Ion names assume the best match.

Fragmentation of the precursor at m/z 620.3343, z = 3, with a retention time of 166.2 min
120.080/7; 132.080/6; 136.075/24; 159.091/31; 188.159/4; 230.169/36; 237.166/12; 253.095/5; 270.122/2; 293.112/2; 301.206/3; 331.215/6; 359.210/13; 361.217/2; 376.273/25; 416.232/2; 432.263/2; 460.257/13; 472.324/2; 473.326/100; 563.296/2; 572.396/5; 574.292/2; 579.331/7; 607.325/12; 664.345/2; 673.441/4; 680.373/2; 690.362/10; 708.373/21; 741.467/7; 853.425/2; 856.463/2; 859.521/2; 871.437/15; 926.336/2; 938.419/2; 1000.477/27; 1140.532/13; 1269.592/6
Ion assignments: y(1) +K[TMT6plex] 376.273; y(2) +P 473.326; y(2)++ 237.166; y(3) +V 572.396; y(4) +T 673.441; y(5) +W 859.521; b(1) +[TMT6plex]-E 359.210; b(2) +T 460.257; b(3) +F 607.325; b(4) +T 708.373; b(5) +Y 871.437; b(6) +E 1000.477; b(4)-H2O 690.362; b(5)-H2O 853.425; b(8)-H2O 1269.592; a(1) 331.215; a(2) 432.263; a(3) 579.331; a(4) 680.373; internal-YE 293.112; imm. F 120.080; imm. Y 136.075; imm. W 159.091; whole tag 230.169
Suggested sequence: [TMT6plex]-ETFTYEWTVPK[TMT6plex]
Estimated confidence: very strong
Mods: a TMT 6/10/11-plex tag on the N-terminus and a TMT 6/10/11-plex tag on K11; Precursor error: -5.8 ppm; Cleavages seen: 10 of 10; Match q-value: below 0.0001; Measured neutral mass: 1857.981 Da; Order taken from the database: none

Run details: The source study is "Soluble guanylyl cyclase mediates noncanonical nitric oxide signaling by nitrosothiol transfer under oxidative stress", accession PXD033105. The study's record names Mus musculus and Rattus norvegicus. Proteins were cut into peptides with trypsin. Measurements were performed with Q Exactive HF as the instrument.